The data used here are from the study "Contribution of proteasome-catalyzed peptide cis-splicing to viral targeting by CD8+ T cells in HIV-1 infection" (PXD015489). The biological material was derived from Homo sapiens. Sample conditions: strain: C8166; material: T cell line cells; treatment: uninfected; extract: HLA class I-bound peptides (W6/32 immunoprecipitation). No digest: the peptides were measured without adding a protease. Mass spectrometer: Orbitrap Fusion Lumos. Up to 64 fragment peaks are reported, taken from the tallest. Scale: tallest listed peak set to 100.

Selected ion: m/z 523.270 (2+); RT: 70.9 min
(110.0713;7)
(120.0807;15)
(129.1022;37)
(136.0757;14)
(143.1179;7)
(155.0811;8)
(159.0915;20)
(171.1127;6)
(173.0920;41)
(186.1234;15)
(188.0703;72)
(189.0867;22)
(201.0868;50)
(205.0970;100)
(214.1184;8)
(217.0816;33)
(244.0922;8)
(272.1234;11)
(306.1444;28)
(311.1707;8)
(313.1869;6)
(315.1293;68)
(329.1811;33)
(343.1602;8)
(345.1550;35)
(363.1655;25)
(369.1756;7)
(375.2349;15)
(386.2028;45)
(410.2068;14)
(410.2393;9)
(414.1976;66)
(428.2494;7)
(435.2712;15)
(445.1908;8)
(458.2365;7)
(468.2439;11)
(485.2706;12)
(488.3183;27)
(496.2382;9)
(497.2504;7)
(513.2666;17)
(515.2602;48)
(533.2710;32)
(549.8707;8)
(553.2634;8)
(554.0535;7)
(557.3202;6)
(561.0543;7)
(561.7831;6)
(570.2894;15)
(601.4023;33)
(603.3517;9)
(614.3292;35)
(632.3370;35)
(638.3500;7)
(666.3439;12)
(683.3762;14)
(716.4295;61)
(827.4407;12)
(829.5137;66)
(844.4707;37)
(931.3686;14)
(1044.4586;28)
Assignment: AENVVGIGTW
P(correct): 0.99
Modified residues: none | Monoisotopic mass: 1044.5240 Da | Explained intensity: 56% | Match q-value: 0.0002 | Protein: Armadillo repeat-containing X-linked protein 4 (ARMCX4, Q5H9R4) | Protein positions: 1171-1180 | Taxon: Homo sapiens
Assignments: 205.0970: y(1) | 306.1444: y(2) | 363.1655: y(3) | 533.2710: y(5) | 632.3370: y(6) | 201.0868: b(2) | 315.1293: b(3) | 414.1976: b(4) | 513.2666: b(5) | 570.2894: b(6) | 683.3762: b(7) | 345.1550: y(3)-H2O | 458.2365: y(4)-H2O | 515.2602: y(5)-H2O | 614.3292: y(6)-H2O | 827.4407: y(8)-H2O | 496.2382: b(5)-NH3 | 553.2634: b(6)-NH3 | 666.3439: b(7)-NH3 | 173.0920: a(2) | 386.2028: a(4) | 485.2706: a(5) | 143.1179: internal GI-CO | 171.1127: internal GI | 186.1234: internal NV-CO | 214.1184: internal NV | 244.0922: internal EN | 313.1869: internal NVV | 329.1811: internal GIGT | 343.1602: internal ENV | 159.0915: imm W
Further peaks fit a co-eluting peptide: SELDLISRL, charge 2, m/z 523.30; its peaks: 217.0816: b(2) | 375.2349: y(3) | 445.1908: b(4) | 488.3183: y(4) | 601.4023: y(5) | 716.4295: y(6) | 829.5137: y(7)